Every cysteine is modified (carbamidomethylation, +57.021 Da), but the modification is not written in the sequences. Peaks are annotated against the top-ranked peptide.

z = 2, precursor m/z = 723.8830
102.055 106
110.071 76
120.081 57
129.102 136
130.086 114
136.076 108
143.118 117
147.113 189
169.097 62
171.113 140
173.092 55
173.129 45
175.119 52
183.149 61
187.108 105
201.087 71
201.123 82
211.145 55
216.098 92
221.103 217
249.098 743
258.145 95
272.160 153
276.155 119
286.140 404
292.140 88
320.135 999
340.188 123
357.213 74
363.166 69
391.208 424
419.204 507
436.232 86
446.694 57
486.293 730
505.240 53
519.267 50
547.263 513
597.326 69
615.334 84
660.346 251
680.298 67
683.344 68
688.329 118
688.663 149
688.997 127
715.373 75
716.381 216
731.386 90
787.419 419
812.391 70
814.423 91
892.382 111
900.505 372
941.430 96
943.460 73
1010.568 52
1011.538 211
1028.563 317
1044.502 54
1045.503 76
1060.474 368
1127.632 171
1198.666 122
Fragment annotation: 147.113 y1 +K; 276.155 y2 +E; 486.293 y4 +PL; 615.334 y5 +E; 716.381 y6 +T; 787.419 y7 +A; 900.505 y8 +L; 1028.563 y9 +Q; 1127.632 y10 +V; 1198.666 y11 +A; 249.098 b2 +(pyro)-QH; 320.135 b3 +A; 419.204 b4 +V; 547.263 b5 +Q; 660.346 b6 +L; 731.386 b7 +A; 129.102 y1-H2O; 130.086 y1-NH3; 258.145 y2-H2O; 597.326 y5-H2O; 1011.538 y9-NH3; 814.423 b8-H2O; 943.460 b9-H2O; 221.103 a2; 292.140 a3; 391.208 a4; 519.267 a5; 715.373 prec-NH3^2; 143.118 internal-AV-CO; 171.113 internal-AV; 173.092 internal-AT; 183.149 internal-PL-CO; 211.145 internal-PL; 340.188 internal-EPL; 436.232 internal-HAVQ; 102.055 E immonium; 110.071 H immonium
Best match: (pyro)-QHAVQLATEPLEK (0.99)
Molecular formula: C64H103N17O21; Backbone bonds with an ion: 10 of 12; From protein: Cysteine--tRNA ligase, cytoplasmic (CARS1, P49589); Protein's organism: Homo sapiens; Precursor neutral mass: 1445.751 Da

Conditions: The analysed material came from Homo sapiens. The experiment used HCD for fragmentation.